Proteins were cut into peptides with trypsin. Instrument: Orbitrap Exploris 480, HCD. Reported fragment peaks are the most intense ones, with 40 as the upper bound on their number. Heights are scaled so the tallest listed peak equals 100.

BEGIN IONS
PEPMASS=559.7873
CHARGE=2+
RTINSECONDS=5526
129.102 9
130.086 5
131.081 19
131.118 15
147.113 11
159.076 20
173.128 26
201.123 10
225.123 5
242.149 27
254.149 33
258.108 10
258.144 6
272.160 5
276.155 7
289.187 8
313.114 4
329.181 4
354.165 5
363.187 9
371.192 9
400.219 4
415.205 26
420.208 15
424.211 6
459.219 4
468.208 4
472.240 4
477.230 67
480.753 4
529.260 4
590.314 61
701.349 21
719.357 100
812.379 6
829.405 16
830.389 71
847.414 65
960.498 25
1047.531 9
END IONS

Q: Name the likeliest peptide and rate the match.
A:
1. ASLQELGGSEK	confident, 99%

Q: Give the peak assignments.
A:
mz,ion
147.113,y1
276.155,y2
363.187,y3
420.208,y4
477.230,y5
590.314,y6
719.357,y7
847.414,y8
424.211,y8++
960.498,y9
480.753,y9++
1047.531,y10
159.076,b2
272.160,b3
400.219,b4
529.260,b5
129.102,y1-H2O
130.086,y1-NH3
258.144,y2-H2O
459.219,y5-H2O
701.349,y7-H2O
829.405,y8-H2O
830.389,y8-NH3
415.205,y8-H2O++
472.240,y9-NH3++
254.149,b3-H2O
131.081,a2
173.128,internal SL-CO
201.123,internal SL
242.149,internal LQ
258.108,internal QE
329.181,internal SLQ
371.192,internal LQE

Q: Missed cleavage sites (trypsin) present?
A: No.